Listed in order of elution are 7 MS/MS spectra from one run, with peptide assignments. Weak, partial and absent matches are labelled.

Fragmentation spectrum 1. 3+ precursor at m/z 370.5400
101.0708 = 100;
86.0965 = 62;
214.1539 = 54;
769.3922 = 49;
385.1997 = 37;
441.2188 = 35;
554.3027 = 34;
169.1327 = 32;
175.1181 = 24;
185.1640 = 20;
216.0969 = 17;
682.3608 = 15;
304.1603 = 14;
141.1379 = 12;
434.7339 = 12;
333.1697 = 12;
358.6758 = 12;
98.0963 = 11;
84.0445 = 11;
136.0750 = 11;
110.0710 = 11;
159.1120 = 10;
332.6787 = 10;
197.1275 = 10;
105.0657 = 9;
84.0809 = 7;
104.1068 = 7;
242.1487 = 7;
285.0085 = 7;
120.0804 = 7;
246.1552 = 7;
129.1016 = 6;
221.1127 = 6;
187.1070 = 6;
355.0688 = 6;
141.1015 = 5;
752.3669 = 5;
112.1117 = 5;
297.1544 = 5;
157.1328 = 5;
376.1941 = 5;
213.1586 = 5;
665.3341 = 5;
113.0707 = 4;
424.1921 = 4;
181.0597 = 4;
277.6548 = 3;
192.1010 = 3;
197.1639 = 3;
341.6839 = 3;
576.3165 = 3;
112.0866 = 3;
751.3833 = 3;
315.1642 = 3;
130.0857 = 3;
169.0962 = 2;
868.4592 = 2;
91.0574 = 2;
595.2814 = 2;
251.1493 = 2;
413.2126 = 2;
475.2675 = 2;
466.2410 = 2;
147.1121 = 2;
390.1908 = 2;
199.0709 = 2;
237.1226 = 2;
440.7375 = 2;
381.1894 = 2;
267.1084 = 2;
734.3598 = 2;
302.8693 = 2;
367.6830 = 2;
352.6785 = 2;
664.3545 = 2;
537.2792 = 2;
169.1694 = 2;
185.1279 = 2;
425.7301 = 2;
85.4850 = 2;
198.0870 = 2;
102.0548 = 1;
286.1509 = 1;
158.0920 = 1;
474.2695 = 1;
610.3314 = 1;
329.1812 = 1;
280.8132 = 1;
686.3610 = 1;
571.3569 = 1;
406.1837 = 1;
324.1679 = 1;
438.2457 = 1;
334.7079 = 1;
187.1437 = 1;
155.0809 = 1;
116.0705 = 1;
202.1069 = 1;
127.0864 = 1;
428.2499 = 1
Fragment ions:
- imm E-H2O, 84.0445
- imm L/I, 86.0965
- a1, 101.0708
- imm E, 102.0548
- imm H, 110.0710
- imm R-NH3, 112.0866
- y1-NH3, 158.0920
- int. VS-CO, 159.1120
- int. VS-H2O, 169.0962
- y1, 175.1181
- int. LV-CO, 185.1640
- int. VS, 187.1070
- int. SQ-H2O, 198.0870
- int. LV, 213.1586
- a2, 214.1539
- int. SQ, 216.0969
- y3++, 221.1127
- b2, 242.1487
- int. LH, 251.1493
- int. HE, 267.1084
- y4++, 277.6548
- y2-H2O, 286.1509
- int. VSQ-H2O, 297.1544
- y2, 304.1603
- int. VSQ, 315.1642
- int. SQL, 329.1812
- y5-H2O++, 332.6787
- y5-NH3++, 333.1697
- y5++, 341.6839
- y6-H2O++, 376.1941
- y6++, 385.1997
- y3-NH3, 424.1921
- y7-H2O++, 425.7301
- b4, 428.2499
- y7++, 434.7339
- y3, 441.2188
- int. SQLH, 466.2410
- y4-NH3, 537.2792
- y4, 554.3027
- y5-H2O, 664.3545
- y5-NH3, 665.3341
- y5, 682.3608
- y6-H2O, 751.3833
- y6-NH3, 752.3669
- y6, 769.3922
- y7, 868.4592
Proposed sequence: (+57.02)-ALVSQLHER
Confidence: favoured, 75%
Could also be: anything else (outside chance, 25%)

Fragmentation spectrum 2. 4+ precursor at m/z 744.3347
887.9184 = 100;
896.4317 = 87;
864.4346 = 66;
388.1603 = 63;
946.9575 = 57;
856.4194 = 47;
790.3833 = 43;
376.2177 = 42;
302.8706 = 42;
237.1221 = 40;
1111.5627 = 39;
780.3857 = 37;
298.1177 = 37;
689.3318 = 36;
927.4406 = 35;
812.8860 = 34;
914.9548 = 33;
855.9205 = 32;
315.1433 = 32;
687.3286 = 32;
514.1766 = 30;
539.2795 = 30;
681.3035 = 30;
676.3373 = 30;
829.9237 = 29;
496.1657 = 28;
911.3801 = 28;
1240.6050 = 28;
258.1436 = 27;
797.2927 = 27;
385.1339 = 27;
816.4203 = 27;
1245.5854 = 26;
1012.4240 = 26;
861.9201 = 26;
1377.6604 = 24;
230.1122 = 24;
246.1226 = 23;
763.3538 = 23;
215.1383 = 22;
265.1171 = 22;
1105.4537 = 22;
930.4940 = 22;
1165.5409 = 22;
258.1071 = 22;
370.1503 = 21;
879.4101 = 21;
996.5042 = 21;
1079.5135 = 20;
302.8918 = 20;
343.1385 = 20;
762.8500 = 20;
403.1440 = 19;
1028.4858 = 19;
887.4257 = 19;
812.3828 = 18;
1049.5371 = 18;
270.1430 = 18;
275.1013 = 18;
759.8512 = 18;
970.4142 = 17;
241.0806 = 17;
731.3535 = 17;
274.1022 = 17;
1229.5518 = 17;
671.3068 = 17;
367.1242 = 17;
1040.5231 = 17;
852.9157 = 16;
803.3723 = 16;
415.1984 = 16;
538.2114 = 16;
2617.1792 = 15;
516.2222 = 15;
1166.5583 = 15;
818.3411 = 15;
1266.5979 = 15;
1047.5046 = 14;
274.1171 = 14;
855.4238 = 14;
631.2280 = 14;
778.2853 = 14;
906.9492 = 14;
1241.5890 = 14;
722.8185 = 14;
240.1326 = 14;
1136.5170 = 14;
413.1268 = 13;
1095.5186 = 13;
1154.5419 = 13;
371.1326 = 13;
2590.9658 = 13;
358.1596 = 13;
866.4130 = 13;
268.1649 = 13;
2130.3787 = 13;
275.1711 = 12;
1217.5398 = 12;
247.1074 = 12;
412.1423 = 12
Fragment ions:
- y2-NH3, 258.1436
- y4++, 270.1430
- y2, 275.1711
- y3, 376.2177
- y4, 539.2795
- y5, 676.3373
- y11++, 689.3318
- y12++, 762.8500
- y12++ M+1, 763.3538
- y13-CH4SO++, 780.3857
- y6, 790.3833
- y13-H2O++, 803.3723
- y13++, 812.3828
- y13++ M+1, 812.8860
- y7, 927.4406
- y16-H2O++, 970.4142
- y8, 1040.5231
- y9, 1111.5627
- y10, 1240.6050
- y11, 1377.6604
Proposed sequence: RWQEGNVFSC(+57.02)SVM(+15.99)HEALHNHYTQK
Confidence: probable, 90%

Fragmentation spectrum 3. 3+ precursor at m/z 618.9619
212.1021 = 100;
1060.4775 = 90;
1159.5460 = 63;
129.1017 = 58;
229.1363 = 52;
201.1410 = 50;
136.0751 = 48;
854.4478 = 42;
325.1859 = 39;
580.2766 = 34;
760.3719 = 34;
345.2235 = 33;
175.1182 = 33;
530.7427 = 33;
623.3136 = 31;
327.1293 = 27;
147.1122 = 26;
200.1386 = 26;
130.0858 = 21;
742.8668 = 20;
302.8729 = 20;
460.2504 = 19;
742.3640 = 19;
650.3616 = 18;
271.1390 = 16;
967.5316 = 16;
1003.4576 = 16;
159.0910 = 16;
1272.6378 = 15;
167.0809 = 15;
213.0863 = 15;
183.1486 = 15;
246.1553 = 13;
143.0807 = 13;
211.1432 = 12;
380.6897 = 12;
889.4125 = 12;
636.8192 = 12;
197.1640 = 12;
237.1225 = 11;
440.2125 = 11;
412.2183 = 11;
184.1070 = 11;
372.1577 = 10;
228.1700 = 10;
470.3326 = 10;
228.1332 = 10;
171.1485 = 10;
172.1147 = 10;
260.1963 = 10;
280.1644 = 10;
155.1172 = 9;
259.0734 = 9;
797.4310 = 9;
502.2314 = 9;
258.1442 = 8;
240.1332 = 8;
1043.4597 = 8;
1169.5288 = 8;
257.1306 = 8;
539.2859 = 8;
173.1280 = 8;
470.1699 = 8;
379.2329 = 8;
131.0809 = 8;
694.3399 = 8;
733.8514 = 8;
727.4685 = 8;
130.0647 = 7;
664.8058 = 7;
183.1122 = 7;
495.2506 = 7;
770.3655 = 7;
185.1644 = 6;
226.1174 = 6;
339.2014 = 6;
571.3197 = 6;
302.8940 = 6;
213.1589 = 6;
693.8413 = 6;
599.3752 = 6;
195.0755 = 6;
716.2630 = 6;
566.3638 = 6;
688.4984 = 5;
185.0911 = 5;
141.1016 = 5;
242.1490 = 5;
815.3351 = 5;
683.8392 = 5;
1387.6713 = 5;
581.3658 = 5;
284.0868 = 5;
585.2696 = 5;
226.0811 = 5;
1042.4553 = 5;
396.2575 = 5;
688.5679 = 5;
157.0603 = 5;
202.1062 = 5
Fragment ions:
- y1-H2O, 129.1017
- y1-NH3, 130.0858
- y1, 147.1122
- a2, 183.1486
- b2, 211.1432
- y5, 539.2859
- b10++, 585.2696
- y11++, 636.8192
- y13-H2O++, 733.8514
- y13++, 742.8668
- b10, 1169.5288
- y11, 1272.6378
Proposed sequence: LPC(+57.02)DPGPQ(+0.98)RFFSFGTK
Confidence: uncertain, 40%
Could also be: anything else (uncertain, 60%)

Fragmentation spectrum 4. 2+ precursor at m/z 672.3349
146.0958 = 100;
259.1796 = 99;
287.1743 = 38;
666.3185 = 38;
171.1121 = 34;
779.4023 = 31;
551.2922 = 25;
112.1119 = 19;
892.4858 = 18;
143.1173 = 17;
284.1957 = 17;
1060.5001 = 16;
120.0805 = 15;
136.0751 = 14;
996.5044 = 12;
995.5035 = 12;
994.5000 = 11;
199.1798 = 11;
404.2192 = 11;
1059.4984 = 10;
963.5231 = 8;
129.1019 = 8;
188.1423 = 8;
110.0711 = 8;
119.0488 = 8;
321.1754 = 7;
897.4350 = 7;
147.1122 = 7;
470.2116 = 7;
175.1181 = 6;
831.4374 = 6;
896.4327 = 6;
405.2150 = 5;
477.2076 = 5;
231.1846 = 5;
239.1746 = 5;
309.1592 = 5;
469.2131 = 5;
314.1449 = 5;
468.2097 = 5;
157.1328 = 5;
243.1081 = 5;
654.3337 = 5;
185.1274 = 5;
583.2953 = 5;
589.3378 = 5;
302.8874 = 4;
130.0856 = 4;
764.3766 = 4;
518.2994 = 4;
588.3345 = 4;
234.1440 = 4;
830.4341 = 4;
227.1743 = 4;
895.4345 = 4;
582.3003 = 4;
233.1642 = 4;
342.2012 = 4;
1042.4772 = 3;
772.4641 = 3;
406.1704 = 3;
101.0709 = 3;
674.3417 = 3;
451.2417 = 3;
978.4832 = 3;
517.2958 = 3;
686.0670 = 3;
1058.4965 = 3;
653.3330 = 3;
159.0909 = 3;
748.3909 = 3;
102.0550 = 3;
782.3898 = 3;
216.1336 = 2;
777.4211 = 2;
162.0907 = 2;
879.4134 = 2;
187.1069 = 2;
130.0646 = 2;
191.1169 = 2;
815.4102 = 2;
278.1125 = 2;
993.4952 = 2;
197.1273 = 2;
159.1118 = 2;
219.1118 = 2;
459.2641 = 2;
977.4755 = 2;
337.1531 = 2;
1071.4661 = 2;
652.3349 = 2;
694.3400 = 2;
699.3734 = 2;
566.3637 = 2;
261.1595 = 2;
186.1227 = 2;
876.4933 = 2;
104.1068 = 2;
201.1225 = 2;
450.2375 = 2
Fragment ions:
- imm Q, 101.0709
- a1, 112.1119
- imm F, 120.0805
- y1-H2O, 129.1019
- y1-NH3, 130.0856
- imm Y, 136.0751
- y1, 147.1122
- y2-H2O, 216.1336
- y2, 234.1440
- a2, 259.1796
- b2, 287.1743
- int. NQA, 314.1449
- y3, 321.1754
- int. YNQ, 406.1704
- b3, 450.2375
- y4, 468.2097
- int. YNQA, 477.2076
- y5-CH4SO, 517.2958
- y6-CH4SO, 588.3345
- y6, 652.3349
- y8-CH4SO, 830.4341
- y9-CH4SO, 993.4952
Proposed sequence: (+26.02)-IFYNQAIM(+15.99)SSK
Confidence: favoured, 75%
Could also be: anything else (outside chance, 25%)

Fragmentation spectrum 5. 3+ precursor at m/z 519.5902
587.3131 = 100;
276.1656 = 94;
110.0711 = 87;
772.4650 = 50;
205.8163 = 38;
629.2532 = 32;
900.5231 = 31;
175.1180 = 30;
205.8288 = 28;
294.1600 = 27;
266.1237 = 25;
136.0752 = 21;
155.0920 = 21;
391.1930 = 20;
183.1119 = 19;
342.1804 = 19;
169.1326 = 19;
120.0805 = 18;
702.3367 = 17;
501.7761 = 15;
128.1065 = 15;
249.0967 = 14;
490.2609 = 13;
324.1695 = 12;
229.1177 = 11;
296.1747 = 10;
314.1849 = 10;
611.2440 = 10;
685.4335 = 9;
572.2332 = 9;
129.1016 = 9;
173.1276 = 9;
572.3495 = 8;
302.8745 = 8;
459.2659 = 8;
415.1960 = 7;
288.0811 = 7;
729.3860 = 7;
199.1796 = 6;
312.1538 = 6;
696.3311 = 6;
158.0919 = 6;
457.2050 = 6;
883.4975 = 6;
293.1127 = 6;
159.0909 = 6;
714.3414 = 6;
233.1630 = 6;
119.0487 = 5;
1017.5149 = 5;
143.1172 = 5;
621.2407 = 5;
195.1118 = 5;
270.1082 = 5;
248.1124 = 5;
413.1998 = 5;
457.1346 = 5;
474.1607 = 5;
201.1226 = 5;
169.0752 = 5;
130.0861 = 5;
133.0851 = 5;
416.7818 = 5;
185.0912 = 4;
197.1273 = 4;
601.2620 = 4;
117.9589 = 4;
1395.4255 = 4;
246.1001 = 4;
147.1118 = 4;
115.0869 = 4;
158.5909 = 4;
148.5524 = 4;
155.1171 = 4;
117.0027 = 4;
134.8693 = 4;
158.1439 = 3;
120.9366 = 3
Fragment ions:
- a1, 128.1065
- y1-NH3, 158.0919
- imm W, 159.0909
- y1, 175.1180
- y2, 276.1656
- int. DDG, 288.0811
- y5++, 294.1600
- int. DPV, 312.1538
- a2, 314.1849
- b2-H2O, 324.1695
- b2, 342.1804
- y3, 391.1930
- int. PVDT, 413.1998
- b3, 457.2050
- int. WDDG, 474.1607
- y4, 490.2609
- b4, 572.2332
- y5, 587.3131
- a5, 601.2620
- b5-H2O, 611.2440
- b5, 629.2532
- y6, 702.3367
Proposed sequence: (+42.01)-LWDDGIIDPVDTR
Confidence: probable, 90%

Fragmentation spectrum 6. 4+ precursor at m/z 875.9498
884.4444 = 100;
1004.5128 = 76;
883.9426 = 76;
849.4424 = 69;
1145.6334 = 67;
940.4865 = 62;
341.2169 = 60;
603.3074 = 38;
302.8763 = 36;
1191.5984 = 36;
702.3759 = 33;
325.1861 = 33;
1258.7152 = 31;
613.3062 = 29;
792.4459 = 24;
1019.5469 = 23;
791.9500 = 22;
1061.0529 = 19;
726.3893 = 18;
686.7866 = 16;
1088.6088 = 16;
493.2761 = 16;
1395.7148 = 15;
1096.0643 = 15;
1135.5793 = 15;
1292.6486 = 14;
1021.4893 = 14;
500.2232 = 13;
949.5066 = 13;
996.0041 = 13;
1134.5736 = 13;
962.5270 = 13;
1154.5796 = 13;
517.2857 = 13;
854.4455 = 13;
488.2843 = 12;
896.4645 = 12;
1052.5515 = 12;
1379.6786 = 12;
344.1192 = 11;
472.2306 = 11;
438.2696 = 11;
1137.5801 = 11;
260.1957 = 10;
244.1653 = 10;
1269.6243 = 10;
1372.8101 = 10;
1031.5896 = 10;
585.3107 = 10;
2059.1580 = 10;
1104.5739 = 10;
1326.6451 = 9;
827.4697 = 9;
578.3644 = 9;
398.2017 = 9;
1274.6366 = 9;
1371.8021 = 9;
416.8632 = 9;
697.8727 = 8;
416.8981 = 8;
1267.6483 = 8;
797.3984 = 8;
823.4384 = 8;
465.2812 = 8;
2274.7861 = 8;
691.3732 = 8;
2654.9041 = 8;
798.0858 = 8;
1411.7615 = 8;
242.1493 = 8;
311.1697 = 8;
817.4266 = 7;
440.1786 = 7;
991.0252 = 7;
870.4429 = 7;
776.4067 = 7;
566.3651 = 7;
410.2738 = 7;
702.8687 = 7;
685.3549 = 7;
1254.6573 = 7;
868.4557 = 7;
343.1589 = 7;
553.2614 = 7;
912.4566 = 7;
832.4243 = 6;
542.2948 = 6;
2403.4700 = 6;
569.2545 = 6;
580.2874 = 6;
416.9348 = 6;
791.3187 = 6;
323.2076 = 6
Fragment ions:
- int. LQ, 242.1493
- y2, 260.1957
- int. NDL, 343.1589
- int. NND, 344.1192
- a4, 472.2306
- b4, 500.2232
- a5, 585.3107
- y5, 603.3074
- b5, 613.3062
- y6-NH3, 685.3549
- y6, 702.3759
- b6, 726.3893
- y7-NH3, 832.4243
- y7, 849.4424
- b7, 854.4455
- b15++, 883.9426
- b24+++, 884.4444
- b16++, 940.4865
- y8, 962.5270
- b17-NH3++, 996.0041
- b17++, 1004.5128
- y9, 1019.5469
- b18++, 1061.0529
- b19-NH3++, 1096.0643
- b19++, 1104.5739
- y10, 1134.5736
- y10 M+1, 1135.5793
- y11, 1191.5984
- b23++, 1269.6243
- y12-H2O, 1274.6366
- y12, 1292.6486
- y13, 1379.6786
Proposed sequence: SFQHLLQTLNRPDSELQLSTGN(+0.98)GLFVNNDLK selected as M+1
Confidence: probable, 90%

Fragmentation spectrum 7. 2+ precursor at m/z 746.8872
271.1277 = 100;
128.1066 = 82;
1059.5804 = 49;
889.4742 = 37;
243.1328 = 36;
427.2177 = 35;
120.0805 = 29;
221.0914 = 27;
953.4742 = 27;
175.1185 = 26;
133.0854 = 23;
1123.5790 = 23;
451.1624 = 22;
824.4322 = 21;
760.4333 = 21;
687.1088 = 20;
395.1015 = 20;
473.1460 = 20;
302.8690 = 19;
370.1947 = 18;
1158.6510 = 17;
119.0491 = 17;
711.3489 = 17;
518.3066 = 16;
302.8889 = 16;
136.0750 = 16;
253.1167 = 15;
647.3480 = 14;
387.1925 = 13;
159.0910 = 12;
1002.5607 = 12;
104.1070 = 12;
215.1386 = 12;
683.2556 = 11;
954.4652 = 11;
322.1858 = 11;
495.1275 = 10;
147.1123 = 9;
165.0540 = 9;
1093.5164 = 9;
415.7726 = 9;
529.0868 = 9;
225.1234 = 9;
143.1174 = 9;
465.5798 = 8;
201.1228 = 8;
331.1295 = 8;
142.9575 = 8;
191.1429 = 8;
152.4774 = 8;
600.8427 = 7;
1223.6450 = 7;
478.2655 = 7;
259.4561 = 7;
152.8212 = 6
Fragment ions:
- imm F, 120.0805
- a1, 128.1066
- y1, 175.1185
- a2, 243.1328
- b2-H2O, 253.1167
- b2, 271.1277
- y2, 322.1858
- b3, 370.1947
- b4, 427.2177
- y4-CH4SO, 518.3066
- y5-CH4SO, 647.3480
- y5, 711.3489
- y6-CH4SO, 760.4333
- y6, 824.4322
- y7-CH4SO, 889.4742
- y7, 953.4742
- y8-CH4SO, 1002.5607
- y9-CH4SO, 1059.5804
- y9, 1123.5790
- y10-CH4SO, 1158.6510
Proposed sequence: (+42.01)-LDVGLELEM(+15.99)LFR
Confidence: probable, 85%
Could also be: anything else (outside chance, 15%)

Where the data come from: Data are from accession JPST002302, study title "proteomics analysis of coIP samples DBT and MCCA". Derived from Mus musculus. Heart lysates in RIPA buffer immunoprecipitated with anti-DBT, anti-MCCA or IgG on protein G beads; tryptic peptides analysed label-free by nanoLC C18 on Q Exactive HF, positive ESI, data-dependent acquisition. The digesting enzyme was trypsin. Peptides were fragmented with HCD.